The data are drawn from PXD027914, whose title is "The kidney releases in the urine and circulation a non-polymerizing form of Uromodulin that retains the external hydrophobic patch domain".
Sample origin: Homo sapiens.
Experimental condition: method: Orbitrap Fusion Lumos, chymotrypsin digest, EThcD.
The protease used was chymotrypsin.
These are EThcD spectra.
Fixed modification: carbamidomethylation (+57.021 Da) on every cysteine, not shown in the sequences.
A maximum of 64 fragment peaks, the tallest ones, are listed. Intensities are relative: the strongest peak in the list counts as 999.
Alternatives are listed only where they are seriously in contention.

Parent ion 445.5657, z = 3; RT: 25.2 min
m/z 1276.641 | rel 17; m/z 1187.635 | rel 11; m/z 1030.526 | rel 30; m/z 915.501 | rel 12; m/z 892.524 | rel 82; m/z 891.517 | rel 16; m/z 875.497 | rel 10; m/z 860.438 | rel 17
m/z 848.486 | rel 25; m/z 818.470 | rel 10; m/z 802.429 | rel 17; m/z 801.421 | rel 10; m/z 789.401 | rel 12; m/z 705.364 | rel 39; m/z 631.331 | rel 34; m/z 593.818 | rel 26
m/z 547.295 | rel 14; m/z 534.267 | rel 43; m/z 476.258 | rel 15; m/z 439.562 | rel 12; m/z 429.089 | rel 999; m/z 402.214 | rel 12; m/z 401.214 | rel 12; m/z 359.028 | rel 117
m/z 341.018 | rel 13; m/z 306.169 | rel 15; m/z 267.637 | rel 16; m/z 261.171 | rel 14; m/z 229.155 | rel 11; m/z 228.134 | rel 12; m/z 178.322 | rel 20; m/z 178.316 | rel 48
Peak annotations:
534.267: y4
267.637: y4(2+)
306.169: z2 +RF
631.331: z5 +IPD
789.401: z7 +TG
860.438: z8 +A
801.421: b9
401.214: b9(2+)
476.258: c5
547.295: c6 +A
705.364: c8 +TG
915.501: c10 +IP
1030.526: c11 +D
593.818: c12(2+) +R
439.562: precursor-18(3+)
Call: GASSRATGIPDRF
Certainty: almost certain
Other contenders: none close
Theoretical neutral mass: 1333.6739 Da | Precursor error: +1.1 ppm | Bond coverage: 7 of 12 | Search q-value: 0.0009 | From protein: Immunoglobulin kappa variable 3-20 (IGKV3-20, P01619) | Protein positions: 71-83 | Organism: Homo sapiens | Precursor neutral mass: 1333.675 Da